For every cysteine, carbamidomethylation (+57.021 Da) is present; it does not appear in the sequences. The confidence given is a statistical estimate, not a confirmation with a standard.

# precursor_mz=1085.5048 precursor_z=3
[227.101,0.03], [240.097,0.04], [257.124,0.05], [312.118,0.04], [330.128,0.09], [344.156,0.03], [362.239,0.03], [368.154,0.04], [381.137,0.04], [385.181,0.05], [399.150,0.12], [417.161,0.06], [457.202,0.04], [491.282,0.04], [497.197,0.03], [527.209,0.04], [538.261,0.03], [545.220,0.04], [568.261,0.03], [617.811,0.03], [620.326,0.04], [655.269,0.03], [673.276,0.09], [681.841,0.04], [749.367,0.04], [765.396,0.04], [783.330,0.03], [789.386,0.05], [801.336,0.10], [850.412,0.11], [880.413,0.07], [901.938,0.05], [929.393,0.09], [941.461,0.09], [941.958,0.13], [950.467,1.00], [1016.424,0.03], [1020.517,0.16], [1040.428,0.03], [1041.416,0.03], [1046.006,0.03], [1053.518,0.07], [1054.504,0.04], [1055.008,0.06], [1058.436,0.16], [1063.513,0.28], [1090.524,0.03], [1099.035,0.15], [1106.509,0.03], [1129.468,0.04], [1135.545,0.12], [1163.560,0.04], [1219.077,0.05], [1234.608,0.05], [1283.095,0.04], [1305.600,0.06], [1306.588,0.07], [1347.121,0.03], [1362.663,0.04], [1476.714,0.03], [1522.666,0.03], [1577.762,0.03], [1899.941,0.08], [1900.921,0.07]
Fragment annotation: y3 +KSK at 362.239, y4 +E at 491.282, y5 +E at 620.326, y6 +E at 749.367, y7 +T at 850.412, y9 +GL at 1020.517, y10 +D at 1135.545, y11 +V at 1234.608, y11^2 at 617.811, y13 +GA at 1362.663, y13^2 at 681.841, y14 +N at 1476.714, y15 +T at 1577.762, y15^2 at 789.386, y17^2 +PQ at 901.938, y18 +P at 1899.941, y18^2 at 950.467, y20^2 +PE at 1063.513, y21^2 +A at 1099.035, y22^2 +E at 1163.560, b3 +[Acetyl]-ADT at 330.128, b4 +S at 417.161, b5 +Q at 545.220, b6 +Q at 673.276, b7 +Q at 801.336, b8 +Q at 929.393, b9 +E at 1058.436, b10 +A at 1129.468, y18-H2O^2 at 941.461, y18-NH3^2 at 941.958, y20-H2O^2 at 1054.504, y20-NH3^2 at 1055.008, y21-NH3^2 at 1090.524, y23-NH3^2 at 1219.077, y24-NH3^2 at 1283.095, y25-NH3^2 at 1347.121, b3-H2O at 312.118, b4-H2O at 399.150, b5-H2O at 527.209, b6-H2O at 655.269, b7-H2O at 783.330, b9-H2O at 1040.428, b9-NH3 at 1041.416, internal PE at 227.101, internal QQ at 257.124, internal SQQ at 344.156, internal QQQ at 385.181, internal QQEA at 457.202, internal PPQTN at 538.261
Candidate: [Acetyl]-ADTSQQQQEAPEPPQTNGAVDGLTEEEKSK
Probability correct: 0.99
Calculated mass: 3253.4859 Da | Mass error: +2.1 ppm | Explained intensity: 86% | Cleavages seen: 21 of 29 | Observed mass: 3253.493 Da | Stretches of unproven order: A1-T3, P11-E12, P14-Q15, G18-A19, G22-L23, K28-K30

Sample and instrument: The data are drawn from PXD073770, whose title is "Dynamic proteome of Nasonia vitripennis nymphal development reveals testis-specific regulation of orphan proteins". Sample species: Nasonia vitripennis. Digestion of the proteins employed trypsin. Measurements were performed with Q Exactive HF as the instrument.